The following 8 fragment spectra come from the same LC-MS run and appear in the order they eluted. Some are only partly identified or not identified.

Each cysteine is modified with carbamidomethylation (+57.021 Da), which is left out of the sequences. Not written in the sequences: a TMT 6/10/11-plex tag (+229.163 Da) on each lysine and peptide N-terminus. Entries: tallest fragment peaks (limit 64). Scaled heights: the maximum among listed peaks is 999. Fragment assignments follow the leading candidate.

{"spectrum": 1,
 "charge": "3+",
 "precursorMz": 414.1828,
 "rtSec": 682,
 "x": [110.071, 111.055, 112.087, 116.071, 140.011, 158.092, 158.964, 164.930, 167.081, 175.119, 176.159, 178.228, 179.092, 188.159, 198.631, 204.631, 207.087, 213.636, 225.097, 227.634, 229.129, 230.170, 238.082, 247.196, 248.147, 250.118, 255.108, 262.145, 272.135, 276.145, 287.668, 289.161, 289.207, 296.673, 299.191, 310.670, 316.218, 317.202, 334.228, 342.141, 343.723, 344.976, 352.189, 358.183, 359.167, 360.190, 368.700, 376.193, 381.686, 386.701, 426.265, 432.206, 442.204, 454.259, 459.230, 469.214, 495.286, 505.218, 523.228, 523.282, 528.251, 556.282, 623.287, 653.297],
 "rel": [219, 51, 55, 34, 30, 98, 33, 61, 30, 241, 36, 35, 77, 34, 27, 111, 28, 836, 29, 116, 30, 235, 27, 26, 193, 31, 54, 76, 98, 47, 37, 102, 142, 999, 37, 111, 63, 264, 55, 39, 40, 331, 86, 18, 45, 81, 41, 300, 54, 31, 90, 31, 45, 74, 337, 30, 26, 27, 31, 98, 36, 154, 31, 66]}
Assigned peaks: 110.07 = imm H, 112.09 = imm R-NH3, 158.09 = y1-NH3, 175.12 = y1, 227.63 = b2 2+, 230.17 = cleaved tag, 262.15 = b3-H3PO4 2+, 272.14 = y2-NH3, 289.16 = y2, 289.21 = a1, 310.67 = b4-H3PO4 2+, 317.20 = b1, 358.18 = y3-H2O, 359.17 = y3-NH3, 376.19 = y3, 426.27 = a2, 454.26 = b2, 459.23 = y4-CH4SO, 505.22 = y4-H2O, 523.23 = y4, 523.28 = b3-H3PO4, 556.28 = y5-CH4SO
Proposed sequence: SHS[Phospho]PM[Oxidation]SNR (0.99)
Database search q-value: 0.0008; Protein's organism: Homo sapiens; Precursor neutral mass: 1239.527 Da; Order not shown by the fragments: S3-P4

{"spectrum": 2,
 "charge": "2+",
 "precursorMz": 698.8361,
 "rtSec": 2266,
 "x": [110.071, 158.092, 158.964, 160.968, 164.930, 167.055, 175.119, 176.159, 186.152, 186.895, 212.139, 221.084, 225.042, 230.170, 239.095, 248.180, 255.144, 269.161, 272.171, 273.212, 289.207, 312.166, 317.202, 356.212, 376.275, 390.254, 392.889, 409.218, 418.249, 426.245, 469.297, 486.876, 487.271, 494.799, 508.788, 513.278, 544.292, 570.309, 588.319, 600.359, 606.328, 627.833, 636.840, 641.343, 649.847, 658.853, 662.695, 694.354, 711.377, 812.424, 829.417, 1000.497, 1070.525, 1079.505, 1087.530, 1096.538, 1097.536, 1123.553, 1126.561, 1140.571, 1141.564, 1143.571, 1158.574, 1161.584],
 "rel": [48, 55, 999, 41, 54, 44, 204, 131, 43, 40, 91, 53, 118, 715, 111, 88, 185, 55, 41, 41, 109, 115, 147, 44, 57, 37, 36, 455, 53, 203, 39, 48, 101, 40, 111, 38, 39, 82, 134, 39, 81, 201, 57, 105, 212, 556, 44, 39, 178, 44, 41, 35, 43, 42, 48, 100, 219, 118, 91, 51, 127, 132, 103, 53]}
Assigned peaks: 158.09 = y1-NH3, 175.12 = y1, 230.17 = cleaved tag, 255.14 = y2-NH3, 272.17 = y2, 289.21 = a1, 312.17 = y3-NH3, 317.20 = b1, 390.25 = a2, 409.22 = y4-NH3, 418.25 = b2, 426.25 = y4, 487.27 = b3-H3PO4, 513.28 = y5, 588.32 = b4-H3PO4, 649.85 = p-H3PO4 2+, 694.35 = y7-NH3, 711.38 = y7, 812.42 = y8
Proposed sequence: STS[Phospho]TPTSPGPR (0.95)
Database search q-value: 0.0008; Protein's organism: Homo sapiens; Precursor neutral mass: 1395.658 Da; Order not shown by the fragments: P5-T6, P8-G9

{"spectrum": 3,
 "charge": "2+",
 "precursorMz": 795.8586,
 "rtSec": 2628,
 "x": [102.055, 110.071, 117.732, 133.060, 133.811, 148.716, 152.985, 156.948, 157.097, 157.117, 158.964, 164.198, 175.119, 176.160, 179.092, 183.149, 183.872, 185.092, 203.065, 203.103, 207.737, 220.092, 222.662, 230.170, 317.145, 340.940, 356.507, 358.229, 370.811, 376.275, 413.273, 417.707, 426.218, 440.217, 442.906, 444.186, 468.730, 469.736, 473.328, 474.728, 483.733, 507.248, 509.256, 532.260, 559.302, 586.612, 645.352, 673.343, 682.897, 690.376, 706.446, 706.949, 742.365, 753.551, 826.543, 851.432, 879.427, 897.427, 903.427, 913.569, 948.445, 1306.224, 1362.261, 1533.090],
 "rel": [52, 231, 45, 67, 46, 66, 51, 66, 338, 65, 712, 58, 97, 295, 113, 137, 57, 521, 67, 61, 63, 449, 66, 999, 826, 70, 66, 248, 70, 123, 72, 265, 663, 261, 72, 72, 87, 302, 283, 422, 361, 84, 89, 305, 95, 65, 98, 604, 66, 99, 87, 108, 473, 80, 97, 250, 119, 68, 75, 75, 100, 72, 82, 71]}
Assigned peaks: 110.07 = imm H, 133.06 = y1, 203.07 = y2-NH3, 220.09 = y2, 230.17 = cleaved tag, 317.15 = y3, 358.23 = b1, 440.22 = b6-H2O 2+, 483.73 = b7-H3PO4 2+, 532.26 = b8-H3PO4 2+, 559.30 = b3, 645.35 = a4, 673.34 = b4, 742.37 = b5-H2O, 879.43 = b6-H2O, 897.43 = b6
Proposed sequence: QSNNSHS[Phospho]PLPSN (0.70); alternatively QSNNS[Phospho]HSPLPSN (0.30)
Protein's organism: Homo sapiens; Precursor neutral mass: 1589.703 Da

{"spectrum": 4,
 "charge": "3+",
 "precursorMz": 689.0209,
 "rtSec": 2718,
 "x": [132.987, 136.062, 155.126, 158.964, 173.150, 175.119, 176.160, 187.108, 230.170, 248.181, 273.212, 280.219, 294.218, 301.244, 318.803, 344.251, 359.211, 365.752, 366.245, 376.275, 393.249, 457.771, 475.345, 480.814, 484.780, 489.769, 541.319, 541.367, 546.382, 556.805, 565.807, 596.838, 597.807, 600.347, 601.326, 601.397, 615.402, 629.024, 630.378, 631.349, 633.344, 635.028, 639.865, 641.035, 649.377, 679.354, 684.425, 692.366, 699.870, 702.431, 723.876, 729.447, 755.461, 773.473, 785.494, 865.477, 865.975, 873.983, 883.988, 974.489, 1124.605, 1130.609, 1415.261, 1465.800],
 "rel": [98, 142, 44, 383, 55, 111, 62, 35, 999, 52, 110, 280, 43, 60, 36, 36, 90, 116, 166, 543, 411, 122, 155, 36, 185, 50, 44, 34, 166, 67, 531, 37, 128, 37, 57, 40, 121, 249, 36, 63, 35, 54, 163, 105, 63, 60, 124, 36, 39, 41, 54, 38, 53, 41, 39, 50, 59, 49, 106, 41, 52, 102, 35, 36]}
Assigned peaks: 230.17 = cleaved tag, 294.22 = b1 2+, 376.28 = y1, 475.35 = y2, 489.77 = b4 2+, 546.38 = y3, 597.81 = b6 2+, 615.40 = y4-H3PO4, 702.43 = y5-H3PO4, 773.47 = y6-H3PO4, 785.49 = b3-CH4SO, 1130.61 = b6-CH4SO
Proposed sequence: KM[Oxidation]DETDASS[Phospho]AVK (0.95); alternatively KM[Oxidation]DETDAS[Phospho]SAVK (0.05)
Protein's organism: Homo sapiens; Precursor neutral mass: 2064.041 Da; Order not shown by the fragments: M2-E4, T5-D6, A7-S9

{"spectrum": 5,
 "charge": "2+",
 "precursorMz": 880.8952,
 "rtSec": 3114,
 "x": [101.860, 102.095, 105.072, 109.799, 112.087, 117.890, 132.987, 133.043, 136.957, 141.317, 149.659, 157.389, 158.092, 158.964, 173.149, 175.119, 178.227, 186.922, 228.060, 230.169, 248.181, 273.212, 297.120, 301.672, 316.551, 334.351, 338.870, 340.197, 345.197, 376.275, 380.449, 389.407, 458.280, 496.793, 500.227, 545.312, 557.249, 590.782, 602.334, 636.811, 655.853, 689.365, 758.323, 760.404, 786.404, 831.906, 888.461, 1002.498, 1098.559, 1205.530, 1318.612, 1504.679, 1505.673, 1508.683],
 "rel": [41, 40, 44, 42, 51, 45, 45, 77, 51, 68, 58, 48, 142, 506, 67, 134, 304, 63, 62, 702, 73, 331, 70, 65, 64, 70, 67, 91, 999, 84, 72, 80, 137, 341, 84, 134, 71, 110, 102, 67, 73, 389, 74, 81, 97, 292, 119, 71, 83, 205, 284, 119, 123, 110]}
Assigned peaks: 112.09 = imm R-NH3, 133.04 = imm C(cam), 158.09 = y1-NH3, 175.12 = y1, 230.17 = cleaved tag, 345.20 = b1, 458.28 = b2, 545.31 = b3, 602.33 = b4, 689.37 = b5, 760.40 = b6, 831.91 = p-H3PO4 2+, 888.46 = b7, 1002.50 = b8, 1205.53 = y12-H3PO4, 1318.61 = y13-H3PO4
Proposed sequence: DLSGSAQNSGCLS[Phospho]R (0.60); alternatively DLSGSAQNS[Phospho]GCLSR (0.35)
Protein's organism: Homo sapiens; Precursor neutral mass: 1759.776 Da

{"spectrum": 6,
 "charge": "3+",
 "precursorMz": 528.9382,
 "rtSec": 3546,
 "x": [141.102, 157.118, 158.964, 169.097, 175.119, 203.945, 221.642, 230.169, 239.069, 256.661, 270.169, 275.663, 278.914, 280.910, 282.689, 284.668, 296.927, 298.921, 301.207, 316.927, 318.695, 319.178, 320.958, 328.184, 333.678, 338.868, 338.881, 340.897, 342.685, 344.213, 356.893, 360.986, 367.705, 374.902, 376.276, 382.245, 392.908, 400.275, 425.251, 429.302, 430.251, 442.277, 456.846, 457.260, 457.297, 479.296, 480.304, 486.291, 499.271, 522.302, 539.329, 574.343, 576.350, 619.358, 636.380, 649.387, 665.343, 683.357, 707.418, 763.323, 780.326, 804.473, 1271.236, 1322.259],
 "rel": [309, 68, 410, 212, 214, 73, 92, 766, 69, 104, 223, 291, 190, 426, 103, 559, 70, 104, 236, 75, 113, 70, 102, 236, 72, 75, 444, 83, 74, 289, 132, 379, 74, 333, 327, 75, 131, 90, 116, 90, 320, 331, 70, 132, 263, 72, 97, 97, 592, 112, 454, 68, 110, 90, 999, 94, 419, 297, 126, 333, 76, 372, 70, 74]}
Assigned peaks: 175.12 = y1, 221.64 = y4 2+, 230.17 = cleaved tag, 270.17 = y5 2+, 301.21 = b1, 318.70 = y6 2+, 425.25 = y4-NH3, 430.25 = b2, 442.28 = y4, 499.27 = b3-H3PO4, 522.30 = y5-NH3, 539.33 = y5, 619.36 = y6-NH3, 636.38 = y6, 683.36 = b5-H3PO4, 707.42 = y7, 763.32 = b5-H2O, 804.47 = y8
Proposed sequence: AES[Phospho]PSPAPPPGLR (0.98)
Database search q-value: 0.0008; Protein's organism: Homo sapiens; Precursor neutral mass: 1583.793 Da; Order not shown by the fragments: S3-S5, P10-L12

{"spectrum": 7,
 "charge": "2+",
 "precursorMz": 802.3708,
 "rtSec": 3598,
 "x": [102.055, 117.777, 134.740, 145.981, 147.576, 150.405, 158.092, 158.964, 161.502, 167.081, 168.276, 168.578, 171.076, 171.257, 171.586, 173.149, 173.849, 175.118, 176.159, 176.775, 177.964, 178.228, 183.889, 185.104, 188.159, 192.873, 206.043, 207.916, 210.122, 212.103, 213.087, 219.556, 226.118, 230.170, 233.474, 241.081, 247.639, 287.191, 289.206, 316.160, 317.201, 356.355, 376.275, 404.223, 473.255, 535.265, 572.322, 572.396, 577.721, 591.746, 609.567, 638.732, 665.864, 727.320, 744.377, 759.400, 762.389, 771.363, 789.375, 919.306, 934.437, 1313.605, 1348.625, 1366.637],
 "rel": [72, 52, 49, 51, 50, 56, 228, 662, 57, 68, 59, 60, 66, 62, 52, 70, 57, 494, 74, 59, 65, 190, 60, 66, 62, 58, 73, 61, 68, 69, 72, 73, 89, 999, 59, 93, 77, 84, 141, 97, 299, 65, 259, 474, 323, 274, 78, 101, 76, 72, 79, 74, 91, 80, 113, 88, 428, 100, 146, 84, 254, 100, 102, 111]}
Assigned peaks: 102.06 = imm E, 158.09 = y1-NH3, 175.12 = y1, 230.17 = cleaved tag, 289.21 = a1, 316.16 = y3-NH3, 317.20 = b1, 404.22 = y4, 473.26 = b3-H3PO4, 572.32 = b4-H3PO4, 591.75 = y11-H2O 2+, 727.32 = b5, 789.38 = b6-H3PO4, 934.44 = y9
Proposed sequence: SSS[Phospho]VGCLAEASAR (0.60); alternatively SS[Phospho]SVGCLAEASAR (0.40)
Protein's organism: Homo sapiens; Precursor neutral mass: 1602.727 Da

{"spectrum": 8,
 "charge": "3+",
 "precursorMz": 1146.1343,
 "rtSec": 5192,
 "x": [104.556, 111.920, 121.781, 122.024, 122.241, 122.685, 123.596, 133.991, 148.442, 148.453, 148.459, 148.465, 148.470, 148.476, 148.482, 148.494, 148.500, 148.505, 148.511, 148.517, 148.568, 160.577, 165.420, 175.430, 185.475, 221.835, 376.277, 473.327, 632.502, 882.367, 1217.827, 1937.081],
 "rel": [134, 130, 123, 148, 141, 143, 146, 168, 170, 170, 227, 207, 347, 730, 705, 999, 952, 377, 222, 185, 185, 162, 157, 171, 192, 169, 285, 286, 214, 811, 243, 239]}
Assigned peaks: 376.28 = y1, 473.33 = y2, 882.37 = b6
Proposed sequence: DGDSYDPYDFS[Phospho]DTEEEM[Oxidation]PQVHT[Phospho]PK (0.25); alternatively DGDSYDPY[Phospho]DFSDTEEEM[Oxidation]PQVHT[Phospho]PK (0.20); alternatively DGDSYDPYDFSDT[Phospho]EEEM[Oxidation]PQVHT[Phospho]PK (0.10)
Precursor neutral mass: 3435.381 Da

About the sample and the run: Material from Homo sapiens was analysed. The study asks how melanoma-secreted factors change tumor-associated and peripheral blood B cells. EBV-immortalized B cells from melanoma patients were cultured in autologous melanoma-conditioned medium or control (mock) medium and profiled by TMT-labelled proteomics and phosphoproteomics alongside RNA-seq. SDS lysis, FASP tryptic digestion, C18 desalting, TMT 10plex labelling, pooling, off-line high-pH reversed-phase fractionation (12 fractions), TiO2 phosphopeptide enrichment; nanoLC-MS/MS on Orbitrap Fusion Lumos. The sample: material: EBV-immortalized B cells (peripheral blood and tumor-associated); extract: TiO2 phosphopeptide enrichment; fraction: 9. Protein cleavage by trypsin. Instrument: Orbitrap Fusion Lumos, HCD.